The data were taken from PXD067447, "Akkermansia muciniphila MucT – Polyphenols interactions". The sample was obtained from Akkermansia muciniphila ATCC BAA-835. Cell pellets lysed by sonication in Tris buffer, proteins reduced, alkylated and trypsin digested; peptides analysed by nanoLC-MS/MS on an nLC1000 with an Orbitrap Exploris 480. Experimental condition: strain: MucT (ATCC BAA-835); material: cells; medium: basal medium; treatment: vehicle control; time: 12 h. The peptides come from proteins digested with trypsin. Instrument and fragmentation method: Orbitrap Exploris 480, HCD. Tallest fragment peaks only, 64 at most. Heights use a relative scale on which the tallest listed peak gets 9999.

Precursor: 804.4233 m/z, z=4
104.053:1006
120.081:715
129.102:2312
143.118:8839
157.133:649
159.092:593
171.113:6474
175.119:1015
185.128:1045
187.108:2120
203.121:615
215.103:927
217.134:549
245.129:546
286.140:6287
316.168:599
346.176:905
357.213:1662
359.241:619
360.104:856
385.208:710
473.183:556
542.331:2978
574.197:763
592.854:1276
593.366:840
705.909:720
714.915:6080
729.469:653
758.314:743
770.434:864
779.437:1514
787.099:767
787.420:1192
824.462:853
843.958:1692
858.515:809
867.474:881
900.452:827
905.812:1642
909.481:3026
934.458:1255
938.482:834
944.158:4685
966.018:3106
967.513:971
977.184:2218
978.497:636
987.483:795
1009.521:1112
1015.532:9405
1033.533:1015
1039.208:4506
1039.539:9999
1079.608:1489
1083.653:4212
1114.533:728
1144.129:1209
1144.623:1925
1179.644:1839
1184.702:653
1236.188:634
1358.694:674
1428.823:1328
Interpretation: VADVDDELAEKVLMEEPFTPKELKEAIR (99%)
Modified residues: none
Theoretical neutral mass: 3213.6479 Da
Taxon: Akkermansia muciniphila
Measured neutral mass: 3213.664 Da
Labelled peaks: 104.053 is immonium M, 120.081 is immonium F, 143.118 is a2, 157.133 is internal-LA-CO, 171.113 is b2, 175.119 is y1, 185.128 is internal-LA, 187.108 is internal-DV-CO, 215.103 is internal-DV, 217.134 is internal-PF-CO, 245.129 is internal-PF, 286.140 is b3, 346.176 is internal-PFT, 357.213 is a4, 359.241 is y3, 360.104 is internal-DDE, 385.208 is b4, 542.331 is y9^2+, 592.854 is y10^2+, 705.909 is y12-H2O^2+, 714.915 is y12^2+, 729.469 is y6, 770.434 is y13-H2O^2+, 779.437 is y13^2+, 824.462 is y21^3+, 843.958 is y14^2+, 858.515 is y7, 867.474 is y22^3+, 905.812 is y23^3+, 909.481 is y15^2+, 944.158 is y24^3+, 966.018 is y16^2+, 977.184 is y25^3+, 1015.532 is y26^3+, 1039.208 is y27^3+, 1039.539 is y27^3+ M+1, 1079.608 is y18^2+, 1083.653 is y9, 1144.129 is y19^2+, 1144.623 is y19^2+ M+1, 1179.644 is y20^2+, 1184.702 is y10, 1236.188 is y21^2+, 1428.823 is y12